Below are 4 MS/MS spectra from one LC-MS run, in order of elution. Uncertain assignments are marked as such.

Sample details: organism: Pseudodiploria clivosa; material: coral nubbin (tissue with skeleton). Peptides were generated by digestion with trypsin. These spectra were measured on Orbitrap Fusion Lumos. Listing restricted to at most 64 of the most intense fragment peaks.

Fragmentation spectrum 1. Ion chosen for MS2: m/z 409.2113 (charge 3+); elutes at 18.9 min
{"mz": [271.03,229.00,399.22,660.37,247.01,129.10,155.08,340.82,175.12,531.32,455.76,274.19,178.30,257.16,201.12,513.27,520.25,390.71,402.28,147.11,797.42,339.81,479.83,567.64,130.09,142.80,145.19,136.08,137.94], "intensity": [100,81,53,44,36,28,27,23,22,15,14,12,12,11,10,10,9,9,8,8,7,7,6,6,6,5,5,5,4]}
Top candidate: EADLHEEKVR
ID confidence: 0.99
Cleavages seen: 8 of 9
Fragment annotation: 175.12 -> y1, 257.16 -> y2-NH3, 274.19 -> y2, 390.71 -> y6-NH3^2, 399.22 -> y6^2, 402.28 -> y3, 455.76 -> y7^2, 513.27 -> y8^2, 531.32 -> y4, 660.37 -> y5, 797.42 -> y6

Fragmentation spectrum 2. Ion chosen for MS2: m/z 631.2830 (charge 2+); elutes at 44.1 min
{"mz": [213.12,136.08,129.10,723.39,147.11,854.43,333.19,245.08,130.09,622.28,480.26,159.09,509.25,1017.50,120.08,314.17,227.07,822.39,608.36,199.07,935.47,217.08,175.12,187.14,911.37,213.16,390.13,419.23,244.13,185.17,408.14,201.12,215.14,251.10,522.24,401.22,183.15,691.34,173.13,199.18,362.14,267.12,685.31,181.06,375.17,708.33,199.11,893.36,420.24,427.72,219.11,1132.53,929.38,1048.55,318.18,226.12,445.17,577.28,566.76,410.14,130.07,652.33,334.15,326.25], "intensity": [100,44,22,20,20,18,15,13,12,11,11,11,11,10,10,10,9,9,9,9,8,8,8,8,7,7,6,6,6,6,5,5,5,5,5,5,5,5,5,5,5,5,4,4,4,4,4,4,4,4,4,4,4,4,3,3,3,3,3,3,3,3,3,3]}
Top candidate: DEYMDKFWK
ID confidence: 0.98
Cleavages seen: 7 of 8
Fragment annotation: 120.08 -> immonium F, 129.10 -> y1-H2O, 130.09 -> y1-NH3, 136.08 -> immonium Y, 147.11 -> y1, 159.09 -> immonium W, 217.08 -> a2, 227.07 -> b2-H2O, 244.13 -> internal DK, 245.08 -> b2, 333.19 -> y2, 334.15 -> internal FW, 375.17 -> internal MDK, 390.13 -> b3-H2O, 408.14 -> b3, 410.14 -> internal YMD, 427.72 -> y6^2, 480.26 -> y3, 509.25 -> y7^2, 522.24 -> internal MDKF, 577.28 -> internal DKFW, 608.36 -> y4, 622.28 -> prec-H2O^2, 723.39 -> y5, 854.43 -> y6, 911.37 -> b7-H2O, 929.38 -> b7, 1017.50 -> y7

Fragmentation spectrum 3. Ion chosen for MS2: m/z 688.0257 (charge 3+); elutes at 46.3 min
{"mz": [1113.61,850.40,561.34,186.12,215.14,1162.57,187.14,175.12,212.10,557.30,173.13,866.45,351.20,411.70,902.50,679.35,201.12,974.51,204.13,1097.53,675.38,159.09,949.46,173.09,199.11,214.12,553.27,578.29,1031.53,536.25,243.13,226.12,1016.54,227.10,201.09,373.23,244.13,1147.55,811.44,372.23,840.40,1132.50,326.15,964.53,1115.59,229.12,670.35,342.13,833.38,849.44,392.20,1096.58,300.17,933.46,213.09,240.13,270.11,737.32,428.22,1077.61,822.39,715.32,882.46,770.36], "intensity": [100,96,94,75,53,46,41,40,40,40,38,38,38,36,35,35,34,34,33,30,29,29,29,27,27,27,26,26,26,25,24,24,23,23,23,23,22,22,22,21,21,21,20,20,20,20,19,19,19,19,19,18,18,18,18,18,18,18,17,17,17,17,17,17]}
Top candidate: ISEKDNYVPNNLNPIFGK
ID confidence: 0.98
Cleavages seen: 9 of 17
Fragment annotation: 173.13 -> a2, 186.12 -> y2-H2O, 201.12 -> b2, 204.13 -> y2, 326.15 -> internal PNN, 351.20 -> y3, 553.27 -> internal PNNLN, 557.30 -> y10^2, 561.34 -> y5, 675.38 -> y6, 850.40 -> b7, 902.50 -> y8, 949.46 -> b8, 1016.54 -> y9, 1031.53 -> prec^2, 1096.58 -> y10-NH3, 1113.61 -> y10

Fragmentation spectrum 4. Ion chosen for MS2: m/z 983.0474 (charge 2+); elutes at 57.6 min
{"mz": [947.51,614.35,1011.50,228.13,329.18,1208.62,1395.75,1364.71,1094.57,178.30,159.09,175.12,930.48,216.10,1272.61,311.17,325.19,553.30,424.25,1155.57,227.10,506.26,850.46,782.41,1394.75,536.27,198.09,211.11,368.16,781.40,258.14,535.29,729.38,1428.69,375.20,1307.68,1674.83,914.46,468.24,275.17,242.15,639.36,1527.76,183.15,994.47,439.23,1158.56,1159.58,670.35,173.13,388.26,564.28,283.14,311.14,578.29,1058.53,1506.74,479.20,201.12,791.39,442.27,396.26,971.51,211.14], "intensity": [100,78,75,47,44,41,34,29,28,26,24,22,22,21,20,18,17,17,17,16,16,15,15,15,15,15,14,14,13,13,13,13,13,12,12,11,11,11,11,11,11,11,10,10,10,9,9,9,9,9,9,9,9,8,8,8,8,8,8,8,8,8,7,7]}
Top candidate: none found